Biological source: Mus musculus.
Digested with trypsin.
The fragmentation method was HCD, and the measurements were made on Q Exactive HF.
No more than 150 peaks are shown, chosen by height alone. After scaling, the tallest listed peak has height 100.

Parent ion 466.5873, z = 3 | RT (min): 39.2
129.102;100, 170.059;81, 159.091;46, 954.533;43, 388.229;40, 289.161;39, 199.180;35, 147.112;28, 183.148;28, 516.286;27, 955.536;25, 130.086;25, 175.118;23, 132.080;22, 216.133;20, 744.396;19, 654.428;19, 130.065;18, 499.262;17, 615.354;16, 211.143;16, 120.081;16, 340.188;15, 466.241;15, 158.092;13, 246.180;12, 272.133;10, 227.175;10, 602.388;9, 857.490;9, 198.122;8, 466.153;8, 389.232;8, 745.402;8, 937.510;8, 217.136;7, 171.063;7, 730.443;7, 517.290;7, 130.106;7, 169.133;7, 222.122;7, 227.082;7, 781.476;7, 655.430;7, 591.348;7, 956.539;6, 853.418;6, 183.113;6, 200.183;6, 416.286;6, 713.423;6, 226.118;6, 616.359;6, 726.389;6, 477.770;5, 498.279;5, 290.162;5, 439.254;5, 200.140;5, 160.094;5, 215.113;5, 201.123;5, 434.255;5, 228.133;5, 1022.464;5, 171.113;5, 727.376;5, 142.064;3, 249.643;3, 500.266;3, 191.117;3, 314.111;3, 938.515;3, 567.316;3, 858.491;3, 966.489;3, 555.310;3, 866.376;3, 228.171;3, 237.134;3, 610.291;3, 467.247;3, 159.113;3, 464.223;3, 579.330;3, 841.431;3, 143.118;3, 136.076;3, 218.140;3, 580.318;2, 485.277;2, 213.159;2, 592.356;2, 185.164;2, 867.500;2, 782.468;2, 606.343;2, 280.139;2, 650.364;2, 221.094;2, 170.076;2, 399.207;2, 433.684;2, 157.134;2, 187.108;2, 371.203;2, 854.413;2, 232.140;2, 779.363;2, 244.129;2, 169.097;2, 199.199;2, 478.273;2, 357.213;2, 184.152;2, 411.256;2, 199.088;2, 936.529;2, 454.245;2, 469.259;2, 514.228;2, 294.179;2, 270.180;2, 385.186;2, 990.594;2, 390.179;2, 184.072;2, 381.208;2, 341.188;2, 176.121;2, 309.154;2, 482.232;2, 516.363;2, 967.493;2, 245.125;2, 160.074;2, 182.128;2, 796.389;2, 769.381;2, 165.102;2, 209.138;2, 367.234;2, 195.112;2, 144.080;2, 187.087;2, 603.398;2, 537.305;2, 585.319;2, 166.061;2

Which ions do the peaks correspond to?
147.112	y1 +K
246.180	y2 +V
416.286	y4 +GL
602.388	y6 +SV
730.443	y7 +Q
867.500	y8 +H
434.255	y8²⁺
606.343	y12²⁺
129.102	y1-H2O
130.086	y1-NH3
228.171	y2-H2O
713.423	y7-NH3
357.213	y7-NH3²⁺
390.179	b7-NH3²⁺
866.376	b8-NH3
1022.464	b10-NH3
159.091	imm W
130.106	y1-H2O iso1
160.094	imm W iso1

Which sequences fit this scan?
WGSVTHQSVGLVK
Certainty: 99%
Likely interfering peptide: ILSKPIEVQVGGR (3+), giving y1 175.118, b2 227.175, y2 232.140, y3 289.161, y4 388.229, y5 516.286, y6 615.354, y7 744.396, b7 781.476, y9 954.533